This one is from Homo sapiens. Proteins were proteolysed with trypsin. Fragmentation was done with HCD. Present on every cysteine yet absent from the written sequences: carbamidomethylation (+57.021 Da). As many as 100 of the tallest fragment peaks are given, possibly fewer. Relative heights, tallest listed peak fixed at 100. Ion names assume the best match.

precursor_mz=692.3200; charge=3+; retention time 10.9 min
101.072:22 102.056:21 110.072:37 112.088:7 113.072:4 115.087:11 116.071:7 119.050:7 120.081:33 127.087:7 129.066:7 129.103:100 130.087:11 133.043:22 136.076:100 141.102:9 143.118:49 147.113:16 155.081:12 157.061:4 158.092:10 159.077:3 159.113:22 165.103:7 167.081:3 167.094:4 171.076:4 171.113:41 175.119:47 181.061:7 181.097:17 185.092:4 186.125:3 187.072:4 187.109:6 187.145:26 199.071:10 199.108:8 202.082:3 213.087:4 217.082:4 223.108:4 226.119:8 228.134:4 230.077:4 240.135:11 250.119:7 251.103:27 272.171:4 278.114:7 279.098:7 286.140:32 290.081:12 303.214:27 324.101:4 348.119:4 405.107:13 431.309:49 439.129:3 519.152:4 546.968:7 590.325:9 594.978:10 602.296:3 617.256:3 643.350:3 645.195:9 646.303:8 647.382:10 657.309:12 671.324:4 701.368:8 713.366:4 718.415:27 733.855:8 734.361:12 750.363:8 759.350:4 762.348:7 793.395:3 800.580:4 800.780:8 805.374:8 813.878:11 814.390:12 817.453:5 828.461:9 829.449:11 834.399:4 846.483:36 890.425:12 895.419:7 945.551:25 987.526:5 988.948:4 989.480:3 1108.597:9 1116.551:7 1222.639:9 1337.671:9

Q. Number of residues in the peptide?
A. Its length is 17 residues.

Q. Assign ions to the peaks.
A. 147.113 -> y1+ +K; 303.214 -> y2+ +R; 431.309 -> y3+ +K; 647.382 -> y5+ +TD; 718.415 -> y6+ +A; 846.483 -> y7+ +Q; 945.551 -> y8+ +V; 1108.597 -> y9+ +Y; 1222.639 -> y10+ +N; 1337.671 -> y11+ +D; 733.855 -> y12++ +E; 813.878 -> y13++ +C; 895.419 -> y14++ +Y; 171.113 -> b2+ +VA; 286.140 -> b3+ +D; 129.103 -> y1-H2O+; 130.087 -> y1-NH3+; 828.461 -> y7-H2O+; 829.449 -> y7-NH3+; 805.374 -> y13-NH3++; 143.118 -> a2+; 405.107 -> int CED; 439.129 -> int DYC; 519.152 -> int CEDN; 101.072 -> immonium Q; 102.056 -> immonium E; 112.088 -> immonium R-NH3; 133.043 -> immonium C(cam); 136.076 -> immonium Y; 734.361 -> y12++ 13C

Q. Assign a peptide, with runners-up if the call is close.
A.
#1 VADYCEDNYVQATDKRK | 0.99

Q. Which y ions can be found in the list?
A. y1, y2, y3, y5, y6, y7, y8, y9, y10, y11, y12, y13 and y14.

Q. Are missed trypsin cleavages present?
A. 2 missed, following K15 and R16.

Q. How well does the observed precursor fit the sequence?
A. Theoretical m/z = 692.3215, thus error = -2.1 ppm.

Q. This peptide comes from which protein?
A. ABI gene family member 3 (ABI3, Q9P2A4), residues 29 to 45.